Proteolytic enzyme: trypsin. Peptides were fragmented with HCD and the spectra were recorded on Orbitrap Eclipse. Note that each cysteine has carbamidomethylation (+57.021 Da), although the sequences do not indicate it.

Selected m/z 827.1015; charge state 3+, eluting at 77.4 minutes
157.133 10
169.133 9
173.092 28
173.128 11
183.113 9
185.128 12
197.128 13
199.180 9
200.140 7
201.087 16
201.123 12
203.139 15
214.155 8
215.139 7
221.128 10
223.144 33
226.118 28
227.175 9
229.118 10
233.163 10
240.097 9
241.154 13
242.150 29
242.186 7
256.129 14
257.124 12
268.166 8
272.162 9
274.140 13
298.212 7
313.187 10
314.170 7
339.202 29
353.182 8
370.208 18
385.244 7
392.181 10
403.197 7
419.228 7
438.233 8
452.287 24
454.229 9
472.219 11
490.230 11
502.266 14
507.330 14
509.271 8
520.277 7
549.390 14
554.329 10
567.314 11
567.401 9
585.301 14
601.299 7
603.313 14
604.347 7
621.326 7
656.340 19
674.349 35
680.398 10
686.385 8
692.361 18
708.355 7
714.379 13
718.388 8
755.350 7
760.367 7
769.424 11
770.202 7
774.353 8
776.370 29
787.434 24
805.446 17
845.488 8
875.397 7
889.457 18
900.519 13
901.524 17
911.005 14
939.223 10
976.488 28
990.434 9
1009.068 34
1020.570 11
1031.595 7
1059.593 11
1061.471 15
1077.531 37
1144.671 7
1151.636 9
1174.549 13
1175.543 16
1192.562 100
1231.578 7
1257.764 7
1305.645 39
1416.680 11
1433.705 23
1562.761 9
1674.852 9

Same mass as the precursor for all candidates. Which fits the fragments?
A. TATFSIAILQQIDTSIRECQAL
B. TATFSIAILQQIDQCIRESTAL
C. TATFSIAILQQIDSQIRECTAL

A, that is, TATFSIAILQQIDTSIRECQAL. Series b and y, matched ions: 14 for A, 11 for B and 11 for C.

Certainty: 0.99
Interpreted peaks:
173.092 → b2
185.128 → y2-H2O
203.139 → y2
256.129 → b3-H2O
272.162 → int(SIA)
274.140 → b3
298.212 → int(IAI)
313.187 → y3-H2O
314.170 → y3-NH3
370.208 → int(LQQ)
385.244 → int(SIAI)
403.197 → b4-H2O
419.228 → int(FSIA)
490.230 → b5-H2O
603.313 → b6-H2O
621.326 → b6
674.349 → b7-H2O
692.361 → b7
708.355 → y12-H2O(2+)
776.370 → y6
787.434 → b8-H2O
805.446 → b8
889.457 → y7
900.519 → b9-H2O
976.488 → y8
1077.531 → y9
1174.549 → y10-H2O
1175.543 → y10-NH3
1192.562 → y10
1305.645 → y11
1416.680 → y12-NH3
1433.705 → y12
1674.852 → y14